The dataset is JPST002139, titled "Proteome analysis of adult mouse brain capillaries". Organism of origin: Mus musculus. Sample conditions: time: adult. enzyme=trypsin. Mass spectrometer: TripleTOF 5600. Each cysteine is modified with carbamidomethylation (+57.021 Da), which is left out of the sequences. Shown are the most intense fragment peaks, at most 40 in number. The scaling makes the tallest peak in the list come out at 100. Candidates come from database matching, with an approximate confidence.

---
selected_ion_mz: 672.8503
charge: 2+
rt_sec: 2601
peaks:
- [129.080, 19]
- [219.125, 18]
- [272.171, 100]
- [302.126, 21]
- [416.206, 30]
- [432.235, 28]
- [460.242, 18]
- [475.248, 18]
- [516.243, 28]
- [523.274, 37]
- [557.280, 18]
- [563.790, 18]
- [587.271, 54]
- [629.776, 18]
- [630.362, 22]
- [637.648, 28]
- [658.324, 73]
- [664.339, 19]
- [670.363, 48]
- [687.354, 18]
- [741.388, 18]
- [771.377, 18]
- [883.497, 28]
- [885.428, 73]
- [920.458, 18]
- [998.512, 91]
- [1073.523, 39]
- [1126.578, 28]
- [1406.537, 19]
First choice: FAQLNLAAEDPR
Match probability: 99%
Alternatives: none
Chemical formula: C59H93N17O19
Calculated monoisotopic mass: 1343.6834 Da
Precursor mass error: +2.0 ppm
Matched intensity: 63%
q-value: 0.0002
Protein: Contactin-2 (Cntn2, Q61330)
Explained peaks: y2 = 272.171 | y9 = 998.512 | y6 = 658.324 | y8 = 885.428 | y5 = 587.271 | b6-NH3 = 670.363 | b10 = 1073.523 | y4 = 516.243 | y10 = 1126.578 | precursor-NH3²⁺ = 664.339 | b5-NH3 = 557.280 | y10²⁺ = 563.790 | b7-NH3 = 741.388